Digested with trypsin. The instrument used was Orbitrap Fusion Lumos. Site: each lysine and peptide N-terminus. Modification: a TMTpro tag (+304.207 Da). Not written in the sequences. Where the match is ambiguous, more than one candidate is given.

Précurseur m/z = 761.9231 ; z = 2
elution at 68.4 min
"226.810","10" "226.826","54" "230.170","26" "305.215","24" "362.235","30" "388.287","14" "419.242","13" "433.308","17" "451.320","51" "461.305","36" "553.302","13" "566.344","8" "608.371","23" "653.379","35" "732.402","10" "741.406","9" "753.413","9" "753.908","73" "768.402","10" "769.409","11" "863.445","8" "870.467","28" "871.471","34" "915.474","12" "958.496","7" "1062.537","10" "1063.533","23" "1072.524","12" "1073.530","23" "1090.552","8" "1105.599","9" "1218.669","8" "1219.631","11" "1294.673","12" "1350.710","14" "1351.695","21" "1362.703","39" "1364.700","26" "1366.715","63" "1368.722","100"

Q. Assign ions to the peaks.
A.
cleaved tag: 305.215
b1: 362.235
a2: 433.308
y1: 451.320
b2: 461.305
y2: 566.344
b3: 608.371
y3: 653.379
p-17^2: 753.413
y4: 768.402
b5: 870.467
y5: 915.474
y6: 1062.537
b7: 1072.524

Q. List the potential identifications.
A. GVFFDSDK [confident]